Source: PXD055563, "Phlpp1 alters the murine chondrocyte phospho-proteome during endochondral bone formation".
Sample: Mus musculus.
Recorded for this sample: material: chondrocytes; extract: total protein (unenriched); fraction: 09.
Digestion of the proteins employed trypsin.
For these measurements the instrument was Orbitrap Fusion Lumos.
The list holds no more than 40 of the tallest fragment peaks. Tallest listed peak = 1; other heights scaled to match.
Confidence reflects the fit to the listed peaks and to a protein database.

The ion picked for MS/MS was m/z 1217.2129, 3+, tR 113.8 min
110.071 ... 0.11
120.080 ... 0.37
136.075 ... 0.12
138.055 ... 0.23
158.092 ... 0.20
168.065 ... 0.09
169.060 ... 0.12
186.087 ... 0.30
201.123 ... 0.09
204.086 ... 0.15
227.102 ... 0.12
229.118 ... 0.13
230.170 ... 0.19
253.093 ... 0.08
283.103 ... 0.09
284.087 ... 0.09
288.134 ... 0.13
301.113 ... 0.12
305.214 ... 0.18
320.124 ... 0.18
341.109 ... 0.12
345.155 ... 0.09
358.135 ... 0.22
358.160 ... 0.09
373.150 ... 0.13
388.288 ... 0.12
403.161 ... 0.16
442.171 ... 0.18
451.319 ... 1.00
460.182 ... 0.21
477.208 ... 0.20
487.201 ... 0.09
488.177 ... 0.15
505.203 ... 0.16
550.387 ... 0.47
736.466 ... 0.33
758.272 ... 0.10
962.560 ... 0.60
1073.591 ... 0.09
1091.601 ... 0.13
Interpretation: NADGFIDLEEYIGDM(+15.99)YSHDGNADEPEWVK(+304.21) (65%) / NADGFIDLEEYIGDMYSH(+15.99)DGNADEPEWVK(+304.21) (20%)
The doubt is over which residue is modified.
Source protein: Calumenin (Calu, O35887); Protein positions: 203-231; Taxon: Mus musculus; Measured neutral mass: 3648.617 Da
Assignments (best match): 451.32 [y(1)], 962.56 [y(5)], 550.39 [y(2)], 120.08 [F immonium], 736.47 [y(3)], 186.09 [b(2)], 358.14 [b(4)], 477.21 [a(5)], 158.09 [a(2)], 320.12 [DGF internal], 305.21 [cleaved tag], 505.20 [b(5)], 488.18 [b(5)-NH3], 229.12 [ID internal], 1091.60 [y(6)], 341.11 [b(4)-NH3], 169.06 [b(2)-NH3], 136.08 [Y immonium], 301.11 [b(3)], 227.10 [EP internal], 110.07 [H immonium], 284.09 [b(3)-NH3], 283.10 [b(3)-H2O], 1073.59 [y(6)-H2O], 201.12 [ID-CO internal], 487.20 [DLEE internal], 358.16 [DLE internal], 253.09 [HD internal]